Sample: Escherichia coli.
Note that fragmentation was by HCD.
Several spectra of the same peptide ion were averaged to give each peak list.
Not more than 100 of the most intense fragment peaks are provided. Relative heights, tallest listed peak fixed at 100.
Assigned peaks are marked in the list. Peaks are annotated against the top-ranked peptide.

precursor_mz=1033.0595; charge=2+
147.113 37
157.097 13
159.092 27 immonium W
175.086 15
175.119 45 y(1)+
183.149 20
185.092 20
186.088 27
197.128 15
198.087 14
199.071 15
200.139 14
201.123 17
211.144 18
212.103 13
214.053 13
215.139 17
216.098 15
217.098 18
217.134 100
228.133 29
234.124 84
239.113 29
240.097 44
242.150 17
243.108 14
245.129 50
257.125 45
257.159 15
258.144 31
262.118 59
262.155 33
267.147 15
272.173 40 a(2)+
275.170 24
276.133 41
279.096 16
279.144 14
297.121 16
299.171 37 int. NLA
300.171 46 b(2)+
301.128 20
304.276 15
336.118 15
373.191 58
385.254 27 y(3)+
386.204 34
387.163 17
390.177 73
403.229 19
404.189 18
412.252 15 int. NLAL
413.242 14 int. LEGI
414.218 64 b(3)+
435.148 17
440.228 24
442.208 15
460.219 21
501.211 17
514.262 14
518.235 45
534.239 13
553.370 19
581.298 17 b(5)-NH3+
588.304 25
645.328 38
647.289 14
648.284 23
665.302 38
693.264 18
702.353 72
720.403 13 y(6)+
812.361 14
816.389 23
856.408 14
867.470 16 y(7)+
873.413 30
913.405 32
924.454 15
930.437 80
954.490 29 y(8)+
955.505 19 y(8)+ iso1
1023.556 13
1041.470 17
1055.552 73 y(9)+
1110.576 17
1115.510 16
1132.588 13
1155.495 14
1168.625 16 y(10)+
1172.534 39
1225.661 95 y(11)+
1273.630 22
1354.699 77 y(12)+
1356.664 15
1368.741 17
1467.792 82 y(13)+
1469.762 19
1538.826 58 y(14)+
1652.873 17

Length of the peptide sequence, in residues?
18 residues.

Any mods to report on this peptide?
None.

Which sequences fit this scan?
{"LWNLALEGITSFSTFPLR": "confident"}

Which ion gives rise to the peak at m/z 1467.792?
The peak at m/z 1467.792 belongs to y(13)+, i.e. the last 13 residues (LEGITSFSTFPLR), charge 1+.

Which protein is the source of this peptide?
Prophage bactoprenol glucosyl transferase homolog (yfdH, P77293), residues 210 to 227.

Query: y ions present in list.
y1, y3, y6, y7, y8, y9, y10, y11, y12, y13 and y14.